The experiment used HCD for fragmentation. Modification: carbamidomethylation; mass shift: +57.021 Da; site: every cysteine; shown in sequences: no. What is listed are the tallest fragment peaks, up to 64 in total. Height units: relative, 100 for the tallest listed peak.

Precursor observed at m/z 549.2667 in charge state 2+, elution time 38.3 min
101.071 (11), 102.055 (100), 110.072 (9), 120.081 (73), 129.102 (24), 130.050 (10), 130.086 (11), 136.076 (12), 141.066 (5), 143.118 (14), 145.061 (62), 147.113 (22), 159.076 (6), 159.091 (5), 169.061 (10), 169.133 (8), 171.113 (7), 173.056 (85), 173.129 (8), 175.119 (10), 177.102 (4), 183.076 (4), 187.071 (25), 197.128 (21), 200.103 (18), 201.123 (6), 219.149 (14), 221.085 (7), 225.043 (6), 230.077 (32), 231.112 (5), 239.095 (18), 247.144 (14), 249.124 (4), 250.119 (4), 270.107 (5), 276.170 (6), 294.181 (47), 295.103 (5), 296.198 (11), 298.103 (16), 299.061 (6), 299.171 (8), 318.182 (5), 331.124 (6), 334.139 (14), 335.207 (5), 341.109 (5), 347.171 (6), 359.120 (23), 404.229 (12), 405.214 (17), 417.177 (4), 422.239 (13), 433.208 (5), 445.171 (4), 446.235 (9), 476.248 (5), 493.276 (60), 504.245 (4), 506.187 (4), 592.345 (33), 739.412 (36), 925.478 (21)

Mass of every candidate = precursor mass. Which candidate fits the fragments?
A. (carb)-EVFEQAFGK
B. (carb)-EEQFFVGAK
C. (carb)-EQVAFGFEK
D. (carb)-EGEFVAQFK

Answer: D
Matched ions (b and y): 4 for A, 3 for B, 3 for C and 12 for D.

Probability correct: 0.99
Peak labels: Q immonium at 101.071 | E immonium at 102.055 | F immonium at 120.081 | y1-H2O at 129.102 | y1-NH3 at 130.086 | internal VA-CO at 143.118 | a1 at 145.061 | y1 at 147.113 | internal GE-CO at 159.076 | internal GE-H2O at 169.061 | internal VA at 171.113 | b1 at 173.056 | internal GE at 187.071 | internal AQ at 200.103 | b2 at 230.077 | y4++ at 247.144 | y2-H2O at 276.170 | y2 at 294.181 | internal VAQ at 299.171 | internal FVA at 318.182 | a3 at 331.124 | internal GEF at 334.139 | b3-H2O at 341.109 | internal AQF at 347.171 | b3 at 359.120 | y3-H2O at 404.229 | y3-NH3 at 405.214 | y3 at 422.239 | internal GEFV at 433.208 | y4-NH3 at 476.248 | y4 at 493.276 | b4 at 506.187 | y5 at 592.345 | y6 at 739.412 | y8 at 925.478